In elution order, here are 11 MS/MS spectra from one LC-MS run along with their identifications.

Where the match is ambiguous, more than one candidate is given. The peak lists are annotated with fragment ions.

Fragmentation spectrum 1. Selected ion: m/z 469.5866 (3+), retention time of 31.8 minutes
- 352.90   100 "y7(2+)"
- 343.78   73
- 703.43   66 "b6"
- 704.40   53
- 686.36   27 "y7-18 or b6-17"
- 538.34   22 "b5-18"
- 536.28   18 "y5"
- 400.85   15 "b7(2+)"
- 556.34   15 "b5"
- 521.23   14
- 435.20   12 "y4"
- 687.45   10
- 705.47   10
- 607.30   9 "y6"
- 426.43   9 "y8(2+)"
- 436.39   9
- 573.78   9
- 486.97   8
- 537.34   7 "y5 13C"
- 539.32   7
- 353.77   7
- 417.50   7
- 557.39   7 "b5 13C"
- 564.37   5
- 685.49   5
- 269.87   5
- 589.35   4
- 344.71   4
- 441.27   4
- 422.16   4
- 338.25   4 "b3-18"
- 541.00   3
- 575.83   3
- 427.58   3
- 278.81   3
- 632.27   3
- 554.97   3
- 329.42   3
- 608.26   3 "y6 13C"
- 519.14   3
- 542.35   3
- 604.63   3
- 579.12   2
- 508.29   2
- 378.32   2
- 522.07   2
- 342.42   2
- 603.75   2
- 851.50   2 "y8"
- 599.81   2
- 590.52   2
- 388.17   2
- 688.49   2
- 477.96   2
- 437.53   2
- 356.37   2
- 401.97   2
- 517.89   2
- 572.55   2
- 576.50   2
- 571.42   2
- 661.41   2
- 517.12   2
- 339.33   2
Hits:
1. KLNISFPATGCQK | 90%

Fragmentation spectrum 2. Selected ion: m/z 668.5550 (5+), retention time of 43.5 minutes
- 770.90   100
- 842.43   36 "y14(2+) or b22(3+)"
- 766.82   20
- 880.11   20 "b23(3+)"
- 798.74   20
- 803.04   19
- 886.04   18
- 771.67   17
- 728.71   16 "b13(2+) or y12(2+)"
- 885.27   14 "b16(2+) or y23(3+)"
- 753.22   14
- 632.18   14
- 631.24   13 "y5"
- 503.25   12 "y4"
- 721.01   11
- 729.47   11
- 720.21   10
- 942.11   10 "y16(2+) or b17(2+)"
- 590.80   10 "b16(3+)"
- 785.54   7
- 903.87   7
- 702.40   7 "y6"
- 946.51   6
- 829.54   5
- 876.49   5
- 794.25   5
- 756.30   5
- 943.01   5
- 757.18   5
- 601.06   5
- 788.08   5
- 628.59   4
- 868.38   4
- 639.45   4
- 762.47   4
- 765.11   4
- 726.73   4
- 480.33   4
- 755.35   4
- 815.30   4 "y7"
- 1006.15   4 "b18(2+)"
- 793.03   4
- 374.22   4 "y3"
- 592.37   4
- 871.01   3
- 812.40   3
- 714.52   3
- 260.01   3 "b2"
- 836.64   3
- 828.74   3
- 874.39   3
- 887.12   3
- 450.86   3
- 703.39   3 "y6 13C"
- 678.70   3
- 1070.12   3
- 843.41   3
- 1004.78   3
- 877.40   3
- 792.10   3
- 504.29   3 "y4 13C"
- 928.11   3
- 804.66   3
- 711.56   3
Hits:
1. MQAVQEATRLKAEAELLQQQKELAQEQAR | 99%

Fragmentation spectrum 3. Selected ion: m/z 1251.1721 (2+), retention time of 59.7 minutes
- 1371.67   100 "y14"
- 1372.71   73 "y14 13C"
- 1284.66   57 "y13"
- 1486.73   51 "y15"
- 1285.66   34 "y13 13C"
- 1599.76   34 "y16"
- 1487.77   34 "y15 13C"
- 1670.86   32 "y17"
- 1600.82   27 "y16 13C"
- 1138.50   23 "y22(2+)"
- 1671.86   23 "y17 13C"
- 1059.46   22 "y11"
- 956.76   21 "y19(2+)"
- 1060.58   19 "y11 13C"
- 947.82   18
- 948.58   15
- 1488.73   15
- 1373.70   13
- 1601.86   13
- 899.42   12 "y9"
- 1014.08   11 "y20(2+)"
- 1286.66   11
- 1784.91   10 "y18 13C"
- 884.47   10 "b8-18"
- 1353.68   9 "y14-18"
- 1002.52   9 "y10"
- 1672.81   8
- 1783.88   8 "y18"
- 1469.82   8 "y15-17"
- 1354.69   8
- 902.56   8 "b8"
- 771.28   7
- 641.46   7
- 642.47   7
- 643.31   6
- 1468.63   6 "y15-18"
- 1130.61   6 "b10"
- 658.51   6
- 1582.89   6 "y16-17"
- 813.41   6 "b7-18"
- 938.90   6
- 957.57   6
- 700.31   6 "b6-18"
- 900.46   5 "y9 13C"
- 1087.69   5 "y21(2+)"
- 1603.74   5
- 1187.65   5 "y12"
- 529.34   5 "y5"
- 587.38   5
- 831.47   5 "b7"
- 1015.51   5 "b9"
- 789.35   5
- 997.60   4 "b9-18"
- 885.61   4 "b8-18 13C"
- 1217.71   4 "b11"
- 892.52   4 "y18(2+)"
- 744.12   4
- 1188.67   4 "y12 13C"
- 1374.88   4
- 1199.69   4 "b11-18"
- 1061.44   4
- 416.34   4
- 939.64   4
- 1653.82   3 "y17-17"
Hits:
1. ILTFDQLALDSPKGCGTVLLSGPR | 90%

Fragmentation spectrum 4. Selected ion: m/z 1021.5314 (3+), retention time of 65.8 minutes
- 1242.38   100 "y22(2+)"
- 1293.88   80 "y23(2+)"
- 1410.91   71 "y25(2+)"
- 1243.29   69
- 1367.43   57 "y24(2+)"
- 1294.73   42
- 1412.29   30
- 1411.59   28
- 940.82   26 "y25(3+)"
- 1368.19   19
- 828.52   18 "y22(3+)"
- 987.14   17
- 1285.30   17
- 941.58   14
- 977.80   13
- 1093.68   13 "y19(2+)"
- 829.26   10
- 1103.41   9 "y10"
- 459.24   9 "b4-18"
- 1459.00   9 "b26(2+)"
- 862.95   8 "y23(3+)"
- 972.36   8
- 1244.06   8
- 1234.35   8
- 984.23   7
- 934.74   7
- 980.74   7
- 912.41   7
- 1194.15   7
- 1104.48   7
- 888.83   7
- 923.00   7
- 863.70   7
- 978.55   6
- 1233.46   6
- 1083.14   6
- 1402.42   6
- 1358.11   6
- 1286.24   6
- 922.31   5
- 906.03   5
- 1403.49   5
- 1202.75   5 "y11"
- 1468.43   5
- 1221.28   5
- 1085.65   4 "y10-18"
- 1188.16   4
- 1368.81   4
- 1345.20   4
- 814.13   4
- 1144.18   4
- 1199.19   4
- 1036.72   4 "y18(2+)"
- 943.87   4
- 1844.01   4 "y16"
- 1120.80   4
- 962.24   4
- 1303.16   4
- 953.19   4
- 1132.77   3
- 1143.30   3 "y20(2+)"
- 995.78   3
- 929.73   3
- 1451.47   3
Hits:
1. NQSFCPTVNLDKLWTLVSEQTRVNAAK | 90%

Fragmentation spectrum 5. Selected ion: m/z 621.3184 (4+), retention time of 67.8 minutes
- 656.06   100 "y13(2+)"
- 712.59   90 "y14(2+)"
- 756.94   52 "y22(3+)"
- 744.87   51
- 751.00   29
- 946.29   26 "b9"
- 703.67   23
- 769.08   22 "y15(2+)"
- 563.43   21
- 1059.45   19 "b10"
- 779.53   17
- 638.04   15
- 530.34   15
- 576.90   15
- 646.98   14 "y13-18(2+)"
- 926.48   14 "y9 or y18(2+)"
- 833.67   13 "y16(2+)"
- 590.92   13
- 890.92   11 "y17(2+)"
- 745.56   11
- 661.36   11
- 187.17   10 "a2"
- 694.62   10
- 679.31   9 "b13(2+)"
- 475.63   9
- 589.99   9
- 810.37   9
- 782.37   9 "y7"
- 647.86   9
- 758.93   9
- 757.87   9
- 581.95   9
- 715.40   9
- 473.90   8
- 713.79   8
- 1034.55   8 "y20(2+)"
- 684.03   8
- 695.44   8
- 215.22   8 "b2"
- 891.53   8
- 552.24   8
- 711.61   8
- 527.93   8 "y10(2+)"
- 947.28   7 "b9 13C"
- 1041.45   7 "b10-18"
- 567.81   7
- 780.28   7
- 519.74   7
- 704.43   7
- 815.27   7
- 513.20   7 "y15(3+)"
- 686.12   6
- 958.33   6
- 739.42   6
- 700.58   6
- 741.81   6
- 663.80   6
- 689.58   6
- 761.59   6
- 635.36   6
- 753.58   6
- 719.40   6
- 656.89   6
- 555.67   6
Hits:
1. TIAECLADELINAAKGSSNSYAIK | 90%

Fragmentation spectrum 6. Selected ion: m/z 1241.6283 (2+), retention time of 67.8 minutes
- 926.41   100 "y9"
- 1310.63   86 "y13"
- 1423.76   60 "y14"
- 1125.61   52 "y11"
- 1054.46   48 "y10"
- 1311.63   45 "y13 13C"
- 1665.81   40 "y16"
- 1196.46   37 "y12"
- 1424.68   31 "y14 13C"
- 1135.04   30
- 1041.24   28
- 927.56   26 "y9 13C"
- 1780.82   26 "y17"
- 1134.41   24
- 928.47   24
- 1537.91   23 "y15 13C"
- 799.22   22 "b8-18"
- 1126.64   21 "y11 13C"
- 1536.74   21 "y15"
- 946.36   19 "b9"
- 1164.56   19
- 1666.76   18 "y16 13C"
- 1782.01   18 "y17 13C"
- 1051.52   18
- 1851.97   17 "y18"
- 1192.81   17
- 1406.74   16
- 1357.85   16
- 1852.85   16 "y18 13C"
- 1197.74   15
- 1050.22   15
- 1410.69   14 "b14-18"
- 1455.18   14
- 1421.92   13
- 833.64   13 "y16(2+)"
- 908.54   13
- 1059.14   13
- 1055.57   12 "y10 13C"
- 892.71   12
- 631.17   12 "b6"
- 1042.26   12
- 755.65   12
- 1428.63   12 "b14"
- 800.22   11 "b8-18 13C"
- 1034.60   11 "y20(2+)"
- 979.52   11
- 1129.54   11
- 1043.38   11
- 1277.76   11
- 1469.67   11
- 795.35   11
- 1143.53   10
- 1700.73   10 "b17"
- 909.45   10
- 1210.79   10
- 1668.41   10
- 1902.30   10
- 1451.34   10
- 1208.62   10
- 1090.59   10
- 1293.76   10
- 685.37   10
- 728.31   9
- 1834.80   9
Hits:
1. TIAECLADELINAAKGSSNSYAIK | 90%

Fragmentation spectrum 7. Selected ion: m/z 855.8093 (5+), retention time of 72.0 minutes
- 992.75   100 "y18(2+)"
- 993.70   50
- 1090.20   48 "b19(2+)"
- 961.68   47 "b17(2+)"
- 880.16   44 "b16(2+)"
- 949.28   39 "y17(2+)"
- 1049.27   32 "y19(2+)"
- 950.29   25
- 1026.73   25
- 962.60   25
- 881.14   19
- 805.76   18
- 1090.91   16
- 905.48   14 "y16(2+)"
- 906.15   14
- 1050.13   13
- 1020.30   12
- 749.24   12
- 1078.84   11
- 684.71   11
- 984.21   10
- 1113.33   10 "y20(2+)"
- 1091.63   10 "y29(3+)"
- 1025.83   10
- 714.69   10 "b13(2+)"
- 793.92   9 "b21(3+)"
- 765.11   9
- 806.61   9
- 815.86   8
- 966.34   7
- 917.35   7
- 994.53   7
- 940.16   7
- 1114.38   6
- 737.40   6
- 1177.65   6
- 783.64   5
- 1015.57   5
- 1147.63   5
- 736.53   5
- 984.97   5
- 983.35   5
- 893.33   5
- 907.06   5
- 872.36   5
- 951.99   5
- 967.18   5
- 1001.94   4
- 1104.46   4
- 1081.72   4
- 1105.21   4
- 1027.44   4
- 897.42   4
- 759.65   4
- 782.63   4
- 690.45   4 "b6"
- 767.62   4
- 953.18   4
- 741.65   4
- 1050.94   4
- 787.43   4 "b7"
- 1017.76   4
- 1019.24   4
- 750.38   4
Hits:
1. AKVDEFPLCGHMVSDEYEQLSSEALEAARICANKYMVK | 90%

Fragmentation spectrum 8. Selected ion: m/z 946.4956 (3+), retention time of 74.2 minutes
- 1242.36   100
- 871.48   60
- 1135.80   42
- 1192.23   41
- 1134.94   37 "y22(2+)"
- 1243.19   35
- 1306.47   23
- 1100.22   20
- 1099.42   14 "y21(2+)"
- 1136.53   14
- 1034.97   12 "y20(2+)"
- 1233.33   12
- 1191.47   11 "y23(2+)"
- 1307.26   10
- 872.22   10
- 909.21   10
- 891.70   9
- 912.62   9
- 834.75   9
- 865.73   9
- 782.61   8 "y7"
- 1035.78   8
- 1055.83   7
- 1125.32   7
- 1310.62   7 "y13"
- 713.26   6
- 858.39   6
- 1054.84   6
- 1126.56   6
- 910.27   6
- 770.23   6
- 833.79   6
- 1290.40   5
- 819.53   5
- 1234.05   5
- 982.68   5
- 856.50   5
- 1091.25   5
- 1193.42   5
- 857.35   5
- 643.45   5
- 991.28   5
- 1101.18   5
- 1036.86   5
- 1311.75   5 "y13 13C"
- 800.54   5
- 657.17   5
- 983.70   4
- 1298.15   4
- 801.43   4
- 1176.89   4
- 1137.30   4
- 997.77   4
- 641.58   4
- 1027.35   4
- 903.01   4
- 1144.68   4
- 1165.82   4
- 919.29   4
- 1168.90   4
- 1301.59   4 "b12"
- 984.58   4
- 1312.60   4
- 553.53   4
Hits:
1. NIKTIAECLADELINAAKGSSNSYAIK | 90%

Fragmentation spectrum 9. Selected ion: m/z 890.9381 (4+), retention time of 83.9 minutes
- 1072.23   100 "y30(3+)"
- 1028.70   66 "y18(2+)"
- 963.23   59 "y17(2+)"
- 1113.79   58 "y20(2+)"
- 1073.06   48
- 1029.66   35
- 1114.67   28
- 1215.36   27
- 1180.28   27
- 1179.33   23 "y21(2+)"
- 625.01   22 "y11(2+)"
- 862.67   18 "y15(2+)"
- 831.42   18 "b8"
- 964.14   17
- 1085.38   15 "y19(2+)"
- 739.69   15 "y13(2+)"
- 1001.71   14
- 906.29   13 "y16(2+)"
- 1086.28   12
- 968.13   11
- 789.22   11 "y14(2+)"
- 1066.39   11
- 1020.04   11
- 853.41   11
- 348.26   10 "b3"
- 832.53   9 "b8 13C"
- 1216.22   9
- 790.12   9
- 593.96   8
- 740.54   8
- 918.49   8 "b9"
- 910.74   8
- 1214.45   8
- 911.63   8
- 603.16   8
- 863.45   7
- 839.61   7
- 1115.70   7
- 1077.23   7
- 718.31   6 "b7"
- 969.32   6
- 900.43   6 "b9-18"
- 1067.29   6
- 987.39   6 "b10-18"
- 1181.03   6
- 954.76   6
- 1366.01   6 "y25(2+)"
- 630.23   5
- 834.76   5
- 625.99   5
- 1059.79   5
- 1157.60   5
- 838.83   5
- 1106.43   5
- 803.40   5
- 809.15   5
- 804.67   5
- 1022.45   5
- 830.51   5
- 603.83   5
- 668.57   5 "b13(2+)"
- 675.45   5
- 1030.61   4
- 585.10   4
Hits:
1. [Gln->pyro-Glu]-QVHPDTGISSKAMGIMNSFVNDIFERIAGEASR | 99%

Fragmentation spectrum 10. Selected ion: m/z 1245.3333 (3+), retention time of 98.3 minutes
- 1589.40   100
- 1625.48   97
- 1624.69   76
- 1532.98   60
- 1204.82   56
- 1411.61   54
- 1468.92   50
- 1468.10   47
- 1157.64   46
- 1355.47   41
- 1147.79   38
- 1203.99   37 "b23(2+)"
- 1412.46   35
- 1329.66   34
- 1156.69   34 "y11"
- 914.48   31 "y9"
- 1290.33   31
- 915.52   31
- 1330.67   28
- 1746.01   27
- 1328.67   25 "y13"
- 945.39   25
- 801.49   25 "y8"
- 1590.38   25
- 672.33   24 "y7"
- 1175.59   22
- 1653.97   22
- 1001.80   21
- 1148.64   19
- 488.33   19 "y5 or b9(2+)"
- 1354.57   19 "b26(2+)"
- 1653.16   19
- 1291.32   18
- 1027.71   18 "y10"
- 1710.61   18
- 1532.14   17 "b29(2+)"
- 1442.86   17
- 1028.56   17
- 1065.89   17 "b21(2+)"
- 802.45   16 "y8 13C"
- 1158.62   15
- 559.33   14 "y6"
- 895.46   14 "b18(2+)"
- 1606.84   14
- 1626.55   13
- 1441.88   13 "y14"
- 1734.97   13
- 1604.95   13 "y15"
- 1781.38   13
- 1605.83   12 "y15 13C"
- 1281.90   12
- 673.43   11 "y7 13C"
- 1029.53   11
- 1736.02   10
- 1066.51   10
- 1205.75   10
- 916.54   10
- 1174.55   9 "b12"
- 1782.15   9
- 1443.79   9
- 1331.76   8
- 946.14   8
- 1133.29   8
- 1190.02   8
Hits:
1. KGNYAERVGAGAPVYLAAVLEYLTAEILELAGNAAR | 90%

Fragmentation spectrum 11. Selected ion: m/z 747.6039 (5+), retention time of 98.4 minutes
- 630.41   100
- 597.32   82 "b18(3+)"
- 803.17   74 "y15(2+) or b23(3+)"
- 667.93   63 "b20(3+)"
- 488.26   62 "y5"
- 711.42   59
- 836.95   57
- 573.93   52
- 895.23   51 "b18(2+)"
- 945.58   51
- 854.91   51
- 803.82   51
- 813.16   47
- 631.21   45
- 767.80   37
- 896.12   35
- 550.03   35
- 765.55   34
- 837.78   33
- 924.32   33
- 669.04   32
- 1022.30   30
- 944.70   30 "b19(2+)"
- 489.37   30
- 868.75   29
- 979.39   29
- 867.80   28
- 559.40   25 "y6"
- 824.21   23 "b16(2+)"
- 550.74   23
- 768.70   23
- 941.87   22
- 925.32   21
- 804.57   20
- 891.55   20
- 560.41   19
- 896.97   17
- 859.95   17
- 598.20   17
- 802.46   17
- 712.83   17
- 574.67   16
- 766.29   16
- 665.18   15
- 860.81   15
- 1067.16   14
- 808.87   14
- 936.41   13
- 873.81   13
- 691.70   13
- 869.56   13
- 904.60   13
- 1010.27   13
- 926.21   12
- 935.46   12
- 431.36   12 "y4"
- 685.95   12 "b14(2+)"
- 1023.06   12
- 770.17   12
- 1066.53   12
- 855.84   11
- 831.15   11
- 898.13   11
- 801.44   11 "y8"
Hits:
1. KGNYAERVGAGAPVYLAAVLEYLTAEILELAGNAAR | 90%

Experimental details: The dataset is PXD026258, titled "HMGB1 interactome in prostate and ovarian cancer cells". Organism of origin: Homo sapiens. Proteins were cut into peptides with trypsin. Peptides were fragmented with CID and the spectra were recorded on LTQ Orbitrap Velos. Fragments were measured at unit resolution, so match them within 0.5 m/z.